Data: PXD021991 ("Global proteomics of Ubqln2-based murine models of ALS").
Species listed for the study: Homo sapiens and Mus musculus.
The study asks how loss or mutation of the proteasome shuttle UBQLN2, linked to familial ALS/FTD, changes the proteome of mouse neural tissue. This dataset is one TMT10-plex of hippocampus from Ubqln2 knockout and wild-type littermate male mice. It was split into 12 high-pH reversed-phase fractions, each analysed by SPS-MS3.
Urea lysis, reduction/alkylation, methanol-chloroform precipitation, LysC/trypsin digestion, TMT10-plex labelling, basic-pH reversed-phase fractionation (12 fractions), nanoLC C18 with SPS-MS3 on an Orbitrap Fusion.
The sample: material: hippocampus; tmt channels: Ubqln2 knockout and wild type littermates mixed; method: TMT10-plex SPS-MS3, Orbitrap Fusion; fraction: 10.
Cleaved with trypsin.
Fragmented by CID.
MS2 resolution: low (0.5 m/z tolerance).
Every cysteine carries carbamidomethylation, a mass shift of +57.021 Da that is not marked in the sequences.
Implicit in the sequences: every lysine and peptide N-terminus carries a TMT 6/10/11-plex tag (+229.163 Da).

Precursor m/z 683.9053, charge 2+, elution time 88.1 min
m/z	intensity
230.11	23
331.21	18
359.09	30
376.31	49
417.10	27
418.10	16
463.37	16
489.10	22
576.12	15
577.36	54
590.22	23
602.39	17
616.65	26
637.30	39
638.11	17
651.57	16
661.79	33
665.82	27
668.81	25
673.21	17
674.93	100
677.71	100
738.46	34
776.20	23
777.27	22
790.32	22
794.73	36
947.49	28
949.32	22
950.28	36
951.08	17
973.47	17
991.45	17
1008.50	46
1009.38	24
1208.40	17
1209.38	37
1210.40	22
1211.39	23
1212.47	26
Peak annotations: a1 = 331.21, b1 = 359.09, y1 = 376.31, y2 = 489.10, b3 = 577.36, y3 = 590.22, precursor-18^2 = 674.93, y5 = 790.32, b7-18 = 973.47, b7 = 991.45, y7 = 1008.50, y7 isotope = 1009.38
Rank 1: ESMISTIK, probability 99%
Elemental formula: C54[13C]8H109N11[15N]2O18S | Theoretical neutral mass: 1365.7943 Da | Share of listed intensity explained: 36% | Protein's organism: Mus musculus | Observed mass: 1365.796 Da